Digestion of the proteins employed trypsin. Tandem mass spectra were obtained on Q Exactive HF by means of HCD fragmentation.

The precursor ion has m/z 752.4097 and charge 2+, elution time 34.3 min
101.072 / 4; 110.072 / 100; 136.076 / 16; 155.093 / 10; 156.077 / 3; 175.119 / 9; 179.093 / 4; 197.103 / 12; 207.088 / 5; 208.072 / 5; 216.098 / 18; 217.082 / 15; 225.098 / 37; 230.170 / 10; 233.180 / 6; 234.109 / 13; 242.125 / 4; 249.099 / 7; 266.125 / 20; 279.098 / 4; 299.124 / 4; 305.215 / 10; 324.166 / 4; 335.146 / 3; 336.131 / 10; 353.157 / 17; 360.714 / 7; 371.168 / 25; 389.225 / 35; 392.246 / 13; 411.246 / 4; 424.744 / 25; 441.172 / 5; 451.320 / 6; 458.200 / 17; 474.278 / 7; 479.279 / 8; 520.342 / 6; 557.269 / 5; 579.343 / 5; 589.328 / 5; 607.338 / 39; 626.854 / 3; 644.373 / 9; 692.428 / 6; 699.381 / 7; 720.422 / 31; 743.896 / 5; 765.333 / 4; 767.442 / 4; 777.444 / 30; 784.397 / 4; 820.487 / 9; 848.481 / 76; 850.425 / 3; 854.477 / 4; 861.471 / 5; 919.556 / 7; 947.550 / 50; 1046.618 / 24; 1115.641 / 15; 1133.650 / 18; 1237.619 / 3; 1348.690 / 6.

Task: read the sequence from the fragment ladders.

Precursor at m/z 752.4097 and 2+, hence neutral mass 1502.805 Da.

The y series is read from the C-terminus and starts from water plus a proton (19.018):
y2 234.109: +215.091 = possibly N + T, or Q + S
y3 371.168: +137.059 = H
y4 458.200: +87.032 = S
y5 557.269: +99.069 = V
y ion 784.397: +227.128 = possibly A + R, or L/I + N, or Q + V
Delta (MH+ - last y): 719.42 = a stretch that the mass alone does not identify

b ions read from the N-terminal end; the starting point is a proton (1.007):
b1 392.246: +391.239 = S with the terminal +304.21
b2 479.279: +87.033 = S
b3 607.338: +128.059 = Q
b4 720.422: +113.084 = L/I
b5 777.444: +57.022 = G
b6 848.481: +71.037 = A
b7 947.550: +99.069 = V
b8 1046.618: +99.068 = V
b9 1133.650: +87.032 = S
(MH+ - H2O) less the final b ion: 352.15 = a stretch that the mass alone does not identify

Combined: [TMTpro]-SSQLGAVVSH{215.091}. These steps give only the mass of each gap. Each L may be isoleucine.

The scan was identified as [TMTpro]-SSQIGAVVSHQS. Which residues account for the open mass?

215.091 Da is QS, whose residues add up to 215.091.
Whole peptide: calculated 1502.801 Da, measured 1502.805.

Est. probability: 99%
Fragment ions: 101.07 (imm. Q), 110.07 (imm. H), 197.10 (SH-CO internal), 207.09 (SH-H2O internal), 216.10 (y2-H2O), 217.08 (y2-NH3), 225.10 (SH internal), 234.11 (y2), 266.13 (HQ internal), 305.22 (whole tag), 324.17 (VSH internal), 353.16 (y3-H2O), 371.17 (y3), 392.25 (b1), 441.17 (y4-NH3), 458.20 (y4), 479.28 (b2), 557.27 (y5), 579.34 (a3), 589.33 (b3-H2O), 607.34 (b3), 626.85 (b10-H2O(2+)), 692.43 (a4), 720.42 (b4), 743.90 (precursor-NH3(2+)), 777.44 (b5), 784.40 (y8), 820.49 (a6), 848.48 (b6), 919.56 (a7), 947.55 (b7), 1046.62 (b8), 1115.64 (b9-H2O), 1133.65 (b9)